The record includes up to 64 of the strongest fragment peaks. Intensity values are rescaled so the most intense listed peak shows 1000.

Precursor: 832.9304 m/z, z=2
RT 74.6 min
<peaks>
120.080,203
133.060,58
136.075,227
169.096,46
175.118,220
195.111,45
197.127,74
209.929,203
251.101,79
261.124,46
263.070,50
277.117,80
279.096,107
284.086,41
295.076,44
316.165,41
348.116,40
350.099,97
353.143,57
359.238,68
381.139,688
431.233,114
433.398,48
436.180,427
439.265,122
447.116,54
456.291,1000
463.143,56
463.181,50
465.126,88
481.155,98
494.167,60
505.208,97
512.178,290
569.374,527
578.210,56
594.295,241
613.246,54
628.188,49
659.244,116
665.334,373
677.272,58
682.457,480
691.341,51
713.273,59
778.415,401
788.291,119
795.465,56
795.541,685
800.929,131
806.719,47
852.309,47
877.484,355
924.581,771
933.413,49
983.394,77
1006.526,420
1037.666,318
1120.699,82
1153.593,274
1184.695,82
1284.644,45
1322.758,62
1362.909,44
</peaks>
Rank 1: YDSDM(+15.99)LELLLPAIR (prob. 0.99)
Mass error: -1.7 ppm | Explained intensity: 52% | Cleavages seen: 10 of 13 | Source protein: Aminopeptidase (LOC116307796, A0A6P8J852) | Neutral mass: 1663.846 Da | Cleavage: one end was not made by the enzyme | Order not shown by the fragments: Y1-D2, S3-D4, A12-I13
Peak identities:
m/z 456.291: y4
m/z 924.581: y8
m/z 795.541: y7
m/z 569.374: y5
m/z 682.457: y6
m/z 1037.666: y9
m/z 136.075: imm. Y
m/z 175.118: y1
m/z 800.929: precursor-CH4SO²⁺
m/z 439.265: y4-NH3
m/z 279.096: b2
m/z 481.155: b4
m/z 350.099: internal SDM(+15.99)
m/z 465.126: internal DSDM(+15.99)
m/z 1120.699: y10-CH4SO
m/z 1184.695: y10
m/z 251.101: a2
m/z 983.394: b8
m/z 359.238: y3
m/z 1322.758: y12-CH4SO
m/z 677.272: b6-CH4SO
m/z 463.143: b4-H2O
m/z 463.181: internal SDM(+15.99)L
m/z 263.070: internal DM(+15.99)
m/z 628.188: b5
m/z 852.309: b7-H2O
m/z 169.096: internal PA
m/z 261.124: internal M(+15.99)L
m/z 348.116: b3-H2O

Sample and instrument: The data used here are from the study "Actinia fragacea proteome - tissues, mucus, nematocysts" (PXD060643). The sample comes from Actinia fragacea. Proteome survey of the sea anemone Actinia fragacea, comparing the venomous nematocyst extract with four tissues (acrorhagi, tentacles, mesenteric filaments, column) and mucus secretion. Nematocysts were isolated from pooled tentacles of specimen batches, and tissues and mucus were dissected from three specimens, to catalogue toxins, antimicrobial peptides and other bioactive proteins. Sample conditions: extract: SDT buffer protein extract, trypsin digest. Cleavage enzyme: trypsin. MS/MS acquired on Q Exactive HF.